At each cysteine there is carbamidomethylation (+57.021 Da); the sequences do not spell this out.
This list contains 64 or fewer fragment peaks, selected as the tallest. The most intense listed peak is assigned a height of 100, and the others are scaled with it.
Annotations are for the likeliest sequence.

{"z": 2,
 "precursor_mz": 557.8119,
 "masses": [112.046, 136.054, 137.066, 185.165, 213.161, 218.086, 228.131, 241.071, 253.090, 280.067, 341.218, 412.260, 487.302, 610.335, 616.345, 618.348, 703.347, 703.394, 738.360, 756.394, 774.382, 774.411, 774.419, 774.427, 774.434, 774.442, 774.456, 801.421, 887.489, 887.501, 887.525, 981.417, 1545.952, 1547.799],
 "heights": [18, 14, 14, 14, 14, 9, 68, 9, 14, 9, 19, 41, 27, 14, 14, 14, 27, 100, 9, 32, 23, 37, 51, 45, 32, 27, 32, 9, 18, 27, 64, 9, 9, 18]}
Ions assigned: y4 (487.302), y5 +E (616.345), y7 +AS (774.411), y8 +L (887.489), b3 +GAV (228.131), b4 +L (341.218), b5 +A (412.260), b8 +SEQ (756.394)
Peptide matches: {"GAVLASEQALR": "90%"}
Modified residues: none
Calculated mass: 1113.6142 Da
Precursor error: -4.5 ppm
Intensity explained: 29%
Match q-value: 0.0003
Protein match: NH(3)-dependent NAD(+) synthetase (nadE, Q8XDZ9)
Protein positions: 113-123
Precursor neutral mass: 1113.609 Da
Order not fixed by the main ion series: G1-V3, A9-R11

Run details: Taxon: Escherichia coli. Recorded for this sample: extract: phosphopeptide enrichment. The peptides come from proteins digested with trypsin. MS/MS acquired on TripleTOF 5600.